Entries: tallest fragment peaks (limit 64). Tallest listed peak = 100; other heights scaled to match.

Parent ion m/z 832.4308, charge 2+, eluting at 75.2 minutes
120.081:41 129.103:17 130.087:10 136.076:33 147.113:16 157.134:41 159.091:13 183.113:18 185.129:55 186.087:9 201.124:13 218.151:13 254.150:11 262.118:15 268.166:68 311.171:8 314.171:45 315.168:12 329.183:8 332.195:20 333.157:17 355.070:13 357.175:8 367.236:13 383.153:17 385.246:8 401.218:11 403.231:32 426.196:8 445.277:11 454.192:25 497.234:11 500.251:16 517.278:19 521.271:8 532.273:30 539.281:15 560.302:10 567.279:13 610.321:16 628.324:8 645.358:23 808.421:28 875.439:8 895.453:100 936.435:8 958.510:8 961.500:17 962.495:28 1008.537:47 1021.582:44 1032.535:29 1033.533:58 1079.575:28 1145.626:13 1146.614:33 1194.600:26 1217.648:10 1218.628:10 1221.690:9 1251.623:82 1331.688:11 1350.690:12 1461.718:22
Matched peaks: y1 (147.113) | y2 (218.151) | y3 (332.195) | y4 (403.231) | y5 (532.273) | y6 (645.358) | y7 (808.421) | y8 (895.453) | y9 (1008.537) | y10 (1079.575) | y11 (1194.600) | y12 (1251.623) | y13 (1350.690) | b2 (185.129) | b3 (314.171) | y1-H2O (129.103) | y1-NH3 (130.087) | y2-NH3 (201.124) | y3-NH3 (315.168) | y14-H2O (1461.718) | b6-H2O (567.279) | a2 (157.134) | internal AN (186.087) | internal AT(fo)VG (357.175) | immonium Y (136.076)
ID: IAT(fo)VGDAISYIEANAK - 0.85; none of these - 0.15
Molecular formula: C73H118N18O26
Mass error: +0.3 ppm
Share of listed intensity explained: 51%
Cleavages seen: 14 of 15
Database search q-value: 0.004
Source protein: Acyl carrier protein (acpP, D8DXQ0)
Position in protein: 63-78
Organism: Segatella baroniae
Observed mass: 1662.847 Da
Stretches of unproven order: I1-A2

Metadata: The sample was taken from Segatella baroniae B14. Experimental condition: strain: B14; material: cells; medium: M2-B. Digestion protease: trypsin. MS2 spectra: HCD, acquired on Q Exactive HF.